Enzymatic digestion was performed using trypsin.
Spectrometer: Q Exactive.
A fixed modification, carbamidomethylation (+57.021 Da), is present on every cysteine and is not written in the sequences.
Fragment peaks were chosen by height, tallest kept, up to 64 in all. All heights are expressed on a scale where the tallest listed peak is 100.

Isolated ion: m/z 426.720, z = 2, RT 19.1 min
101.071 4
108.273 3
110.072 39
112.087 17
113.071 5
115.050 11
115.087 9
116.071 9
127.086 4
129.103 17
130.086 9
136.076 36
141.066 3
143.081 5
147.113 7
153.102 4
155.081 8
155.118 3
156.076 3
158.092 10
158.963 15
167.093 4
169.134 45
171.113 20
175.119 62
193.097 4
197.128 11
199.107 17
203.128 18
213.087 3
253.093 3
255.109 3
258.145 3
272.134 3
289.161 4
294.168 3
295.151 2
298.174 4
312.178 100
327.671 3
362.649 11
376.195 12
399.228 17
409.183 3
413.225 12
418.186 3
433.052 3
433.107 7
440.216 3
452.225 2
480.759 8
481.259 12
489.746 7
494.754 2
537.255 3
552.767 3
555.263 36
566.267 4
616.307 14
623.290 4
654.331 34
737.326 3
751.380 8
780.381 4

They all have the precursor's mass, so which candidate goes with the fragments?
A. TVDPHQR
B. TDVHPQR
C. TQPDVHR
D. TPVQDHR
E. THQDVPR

It's D: TPVQDHR. For the b and y ions, the match counts are 3 for A, 3 for B, 4 for C, 9 for D and 3 for E.

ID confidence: 99%
Ion assignments:
175.119	y1
312.178	y2
555.263	y4
654.331	y5
327.671	y5++
751.380	y6
376.195	y6++
199.107	b2
298.174	b3
158.092	y1-NH3
294.168	y2-H2O
295.151	y2-NH3
537.255	y4-H2O
171.113	a2
169.134	int(PV-CO)
197.128	int(PV)
253.093	int(DH)
440.216	int(PVQD)
101.071	immonium Q
110.072	immonium H
112.087	immonium R-NH3